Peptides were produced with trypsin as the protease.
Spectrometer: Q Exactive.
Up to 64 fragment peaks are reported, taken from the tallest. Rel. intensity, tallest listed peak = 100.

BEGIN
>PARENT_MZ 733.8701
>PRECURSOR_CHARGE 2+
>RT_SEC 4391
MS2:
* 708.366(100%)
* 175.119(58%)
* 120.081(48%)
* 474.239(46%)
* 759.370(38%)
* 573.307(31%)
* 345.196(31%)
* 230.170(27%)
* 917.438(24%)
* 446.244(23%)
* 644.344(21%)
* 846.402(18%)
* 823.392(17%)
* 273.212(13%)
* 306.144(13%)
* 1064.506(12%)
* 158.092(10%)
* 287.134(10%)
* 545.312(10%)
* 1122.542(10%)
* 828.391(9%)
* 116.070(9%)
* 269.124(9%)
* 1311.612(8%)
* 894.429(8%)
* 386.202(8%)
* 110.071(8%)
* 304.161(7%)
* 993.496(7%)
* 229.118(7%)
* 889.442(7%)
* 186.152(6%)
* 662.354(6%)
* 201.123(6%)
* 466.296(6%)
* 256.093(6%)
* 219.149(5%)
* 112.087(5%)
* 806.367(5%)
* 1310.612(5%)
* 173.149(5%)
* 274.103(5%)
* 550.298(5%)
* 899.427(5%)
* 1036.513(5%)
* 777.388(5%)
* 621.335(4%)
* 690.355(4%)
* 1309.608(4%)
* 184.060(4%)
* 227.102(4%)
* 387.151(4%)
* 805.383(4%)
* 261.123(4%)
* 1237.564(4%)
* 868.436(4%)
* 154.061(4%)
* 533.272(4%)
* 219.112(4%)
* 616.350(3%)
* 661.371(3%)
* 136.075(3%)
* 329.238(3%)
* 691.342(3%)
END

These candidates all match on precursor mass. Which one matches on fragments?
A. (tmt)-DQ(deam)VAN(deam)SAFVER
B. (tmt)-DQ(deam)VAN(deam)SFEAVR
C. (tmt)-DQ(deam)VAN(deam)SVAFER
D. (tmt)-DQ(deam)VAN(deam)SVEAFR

A; (tmt)-DQ(deam)VAN(deam)SAFVER.

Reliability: very strong, 99%
Fragment annotation:
| m/z | ion |
|---|---|
| 175.119 | y1 |
| 304.161 | y2 |
| 550.298 | y4 |
| 621.335 | y5 |
| 708.366 | y6 |
| 823.392 | y7 |
| 894.429 | y8 |
| 993.496 | y9 |
| 1122.542 | y10 |
| 345.196 | b1 |
| 474.239 | b2 |
| 573.307 | b3 |
| 644.344 | b4 |
| 759.370 | b5 |
| 846.402 | b6 |
| 917.438 | b7 |
| 1064.506 | b8 |
| 158.092 | y1-NH3 |
| 287.134 | y2-NH3 |
| 386.202 | y3-NH3 |
| 533.272 | y4-NH3 |
| 690.355 | y6-H2O |
| 691.342 | y6-NH3 |
| 805.383 | y7-H2O |
| 806.367 | y7-NH3 |
| 828.391 | b6-H2O |
| 899.427 | b7-H2O |
| 446.244 | a2 |
| 545.312 | a3 |
| 616.350 | a4 |
| 889.442 | a7 |
| 1036.513 | a8 |
| 201.123 | int. Q(deam)V-CO |
| 219.112 | int. AF |
| 229.118 | int. Q(deam)V |
| 256.093 | int. AN(deam)S-H2O |
| 274.103 | int. AN(deam)S |
| 306.144 | int. SAF |
| 112.087 | immonium R-NH3 |
| 120.081 | immonium F |
| 230.170 | intact tag |